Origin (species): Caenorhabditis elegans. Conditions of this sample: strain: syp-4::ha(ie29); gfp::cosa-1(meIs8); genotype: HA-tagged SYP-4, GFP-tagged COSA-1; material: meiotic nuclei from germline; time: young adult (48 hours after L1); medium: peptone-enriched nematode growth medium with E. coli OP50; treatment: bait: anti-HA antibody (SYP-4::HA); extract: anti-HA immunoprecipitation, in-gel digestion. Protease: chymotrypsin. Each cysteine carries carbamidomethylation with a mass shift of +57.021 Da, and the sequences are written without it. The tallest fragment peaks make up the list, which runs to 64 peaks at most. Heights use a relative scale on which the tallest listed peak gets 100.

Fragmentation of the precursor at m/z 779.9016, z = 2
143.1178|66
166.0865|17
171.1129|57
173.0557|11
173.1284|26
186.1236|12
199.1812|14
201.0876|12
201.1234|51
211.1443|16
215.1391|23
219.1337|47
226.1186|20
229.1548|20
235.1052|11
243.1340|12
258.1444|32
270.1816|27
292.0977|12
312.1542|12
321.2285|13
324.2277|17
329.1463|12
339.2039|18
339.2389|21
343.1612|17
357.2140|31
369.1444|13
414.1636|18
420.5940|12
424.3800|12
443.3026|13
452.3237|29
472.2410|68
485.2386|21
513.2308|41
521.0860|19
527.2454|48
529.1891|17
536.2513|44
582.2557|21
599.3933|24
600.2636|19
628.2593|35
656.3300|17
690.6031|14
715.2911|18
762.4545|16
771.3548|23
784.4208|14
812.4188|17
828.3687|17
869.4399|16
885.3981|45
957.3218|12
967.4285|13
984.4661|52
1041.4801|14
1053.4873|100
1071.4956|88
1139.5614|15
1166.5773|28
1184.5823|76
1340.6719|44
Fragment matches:
y2 +LS	219.1337
b3 +DKI	357.2140
b4 +D	472.2410
b6 +PS	656.3300
b7 +D	771.3548
b8 +N	885.3981
b9 +V	984.4661
b10 +S	1071.4956
b10^2+	536.2513
b11 +I	1184.5823
b13 +VG	1340.6719
y2-18	201.1234
y3-18	258.1444
b2-18	226.1186
b3-18	339.2039
b9-17	967.4285
b10-18	1053.4873
b10-18^2+	527.2454
b11-18	1166.5773
int GL-28	143.1178
int GL	171.1129
int IVG	270.1816
int DNV	329.1463
int PSDN	414.1636
int PSDNV	513.2308
int PSDNVS	600.2636
ID: DKIDPSDNVSIVGLS (near certain)
Modified residues: none; Elemental formula: C66H111N17O26; Calculated monoisotopic mass: 1557.7886 Da; Precursor mass error: +0.0 ppm; From protein: Probable aconitate hydratase, mitochondrial (aco-2, P34455); Protein positions: 710-724; Protein's organism: Caenorhabditis elegans; Order not fixed by the main ion series: D1-I3, P5-S6, V12-G13, L14-S15